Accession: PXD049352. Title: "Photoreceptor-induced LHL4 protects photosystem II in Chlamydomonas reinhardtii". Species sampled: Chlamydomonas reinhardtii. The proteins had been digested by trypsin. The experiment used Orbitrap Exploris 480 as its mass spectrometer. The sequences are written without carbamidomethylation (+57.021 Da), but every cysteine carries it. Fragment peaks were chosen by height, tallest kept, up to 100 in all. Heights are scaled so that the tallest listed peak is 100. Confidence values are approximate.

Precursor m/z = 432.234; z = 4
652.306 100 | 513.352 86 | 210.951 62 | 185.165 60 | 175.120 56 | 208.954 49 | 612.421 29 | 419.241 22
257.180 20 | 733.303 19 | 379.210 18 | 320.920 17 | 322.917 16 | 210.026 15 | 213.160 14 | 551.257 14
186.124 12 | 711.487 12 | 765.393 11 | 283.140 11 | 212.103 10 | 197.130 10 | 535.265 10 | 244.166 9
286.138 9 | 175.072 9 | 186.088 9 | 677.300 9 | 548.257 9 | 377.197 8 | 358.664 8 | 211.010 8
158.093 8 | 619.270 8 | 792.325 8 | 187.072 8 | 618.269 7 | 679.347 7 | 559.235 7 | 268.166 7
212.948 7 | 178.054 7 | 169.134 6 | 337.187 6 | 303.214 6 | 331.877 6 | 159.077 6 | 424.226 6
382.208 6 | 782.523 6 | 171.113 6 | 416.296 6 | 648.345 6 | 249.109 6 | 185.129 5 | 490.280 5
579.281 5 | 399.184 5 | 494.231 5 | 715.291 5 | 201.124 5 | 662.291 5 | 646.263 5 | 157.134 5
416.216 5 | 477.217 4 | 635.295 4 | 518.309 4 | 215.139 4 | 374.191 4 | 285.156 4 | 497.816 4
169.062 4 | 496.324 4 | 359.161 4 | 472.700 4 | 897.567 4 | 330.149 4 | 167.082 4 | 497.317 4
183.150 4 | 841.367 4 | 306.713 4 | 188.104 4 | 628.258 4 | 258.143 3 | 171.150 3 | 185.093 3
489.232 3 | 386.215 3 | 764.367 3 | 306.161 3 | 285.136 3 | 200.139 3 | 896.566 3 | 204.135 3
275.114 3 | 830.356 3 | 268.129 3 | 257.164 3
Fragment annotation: 513.352 [y4], 175.120 [y1], 612.421 [y5], 257.180 [y4^2+], 733.303 [b7], 711.487 [y6], 283.140 [internal PNA], 175.072 [b2], 158.093 [y1-NH3], 618.269 [b6], 303.214 [y2], 331.877 [y9^3+], 382.208 [internal PNAV], 782.523 [y7], 416.296 [y3], 715.291 [b7-H2O], 285.156 [internal NAV], 497.816 [y9^2+ isotope], 496.324 [y4-NH3], 472.700 [b9^2+], 497.317 [y9^2+], 306.713 [y5^2+], 489.232 [b5], 200.139 [y3-NH3^2+], 896.566 [y8], 830.356 [b8]
Proposed peptide: SSGKEEDPNAVVPLKR (confidence 0.99)
Modifications: none
Formula: C73H124N22O26
Calculated monoisotopic mass: 1724.9057 Da
Intensity explained: 30%
Protein match: Uncharacterized protein (CHLRE_06g303700v5, A0A2K3DR63)
Protein's organism: Chlamydomonas reinhardtii
Observed mass: 1724.907 Da
Stretches of unproven order: G3-E5